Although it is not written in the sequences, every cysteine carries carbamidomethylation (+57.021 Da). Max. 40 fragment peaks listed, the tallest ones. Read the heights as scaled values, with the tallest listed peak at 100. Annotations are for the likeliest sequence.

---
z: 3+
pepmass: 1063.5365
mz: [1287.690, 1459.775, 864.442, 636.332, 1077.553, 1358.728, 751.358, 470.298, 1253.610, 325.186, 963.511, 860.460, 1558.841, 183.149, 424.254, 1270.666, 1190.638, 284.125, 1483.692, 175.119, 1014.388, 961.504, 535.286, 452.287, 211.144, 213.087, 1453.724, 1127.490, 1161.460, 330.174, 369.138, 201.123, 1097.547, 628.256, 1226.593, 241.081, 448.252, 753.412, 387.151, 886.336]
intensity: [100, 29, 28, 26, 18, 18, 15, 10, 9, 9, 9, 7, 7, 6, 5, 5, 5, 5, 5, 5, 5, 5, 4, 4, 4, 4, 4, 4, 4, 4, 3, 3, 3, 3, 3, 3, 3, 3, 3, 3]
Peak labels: y1 = 175.12 | int(LP-CO) = 183.15 | a2 = 201.12 | int(LP) = 211.14 | int(PD) = 213.09 | int(PDA) = 284.13 | int(PLN) = 325.19 | int(EEQ-H2O) = 369.14 | int(EEQ) = 387.15 | int(PLNV) = 424.25 | y4 = 448.25 | b4-H2O = 452.29 | b4 = 470.30 | y5 = 535.29 | y6 = 636.33 | y7 = 751.36 | b7 = 753.41 | y8 = 864.44 | y9 = 963.51 | y10 = 1077.55 | b11 = 1097.55 | y11 = 1190.64 | b12 = 1226.59 | y12-NH3 = 1270.67 | y12 = 1287.69 | y13 = 1358.73 | y14 = 1459.78 | b14 = 1483.69 | y15 = 1558.84
Match: DLKLPDASAGEEEQFVTAPLNVLDTSSSVR (prob. 99%)
Mods: none
Theoretical neutral mass: 3187.5885 Da
Mass error: -0.2 ppm
Matched intensity: 87%
Bonds covered: 18 of 29
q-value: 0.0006
Protein: Kinectin 1 (Ktn1, A0A8C2MDD5)
Taxon: Cricetulus griseus
Residues whose order the peaks leave open: D1-L4, P5-A7, S8-E11, E13-Q14, S27-V29

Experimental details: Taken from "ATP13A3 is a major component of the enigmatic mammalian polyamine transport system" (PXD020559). The sample was taken from Cricetulus griseus. enzyme=trypsin. Instrument for these spectra: Q Exactive HF. Processing: isotope clusters collapsed and converted to charge 1; other peaks left as measured.